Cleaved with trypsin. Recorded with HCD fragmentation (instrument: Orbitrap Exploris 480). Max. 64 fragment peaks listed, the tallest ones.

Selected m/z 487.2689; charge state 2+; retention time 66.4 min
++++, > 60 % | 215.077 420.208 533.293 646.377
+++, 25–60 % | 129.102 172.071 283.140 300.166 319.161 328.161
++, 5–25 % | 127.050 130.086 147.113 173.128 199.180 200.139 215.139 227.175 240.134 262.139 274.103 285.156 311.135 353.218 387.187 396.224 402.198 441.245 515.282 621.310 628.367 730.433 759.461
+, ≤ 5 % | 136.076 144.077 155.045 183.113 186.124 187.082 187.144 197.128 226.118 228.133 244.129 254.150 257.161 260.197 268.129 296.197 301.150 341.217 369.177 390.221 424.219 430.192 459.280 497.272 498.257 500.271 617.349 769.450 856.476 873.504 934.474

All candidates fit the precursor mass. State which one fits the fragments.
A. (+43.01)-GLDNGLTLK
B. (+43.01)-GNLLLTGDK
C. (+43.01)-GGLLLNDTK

Option B, (+43.01)-GNLLLTGDK. b and y ions matched to peaks: 3 for A, 11 for B and 2 for C.

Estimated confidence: 85%
Identified fragments: {"y(1)-H2O+": 129.102, "y(1)-NH3+": 130.086, "y(1)+": 147.113, "a(2)+": 187.082, "internal LT-CO": 187.144, "internal LT-H2O": 197.128, "internal LL-CO": 199.180, "internal NL-CO": 200.139, "b(2)+": 215.077, "internal LT": 215.139, "internal LL": 227.175, "internal NL": 228.133, "y(2)-H2O+": 244.129, "y(2)+": 262.139, "internal TGD": 274.103, "a(3)+": 300.166, "y(3)-H2O+": 301.150, "b(3)-NH3+": 311.135, "y(3)+": 319.161, "b(3)+": 328.161, "internal NLL": 341.217, "internal LTGD": 387.187, "y(4)-H2O+": 402.198, "y(4)+": 420.208, "b(4)-NH3+": 424.219, "b(4)+": 441.245, "y(5)-H2O+": 515.282, "y(5)+": 533.293, "y(6)-H2O+": 628.367, "y(6)+": 646.377, "y(7)+": 759.461, "y(8)-NH3+": 856.476, "y(8)+": 873.504}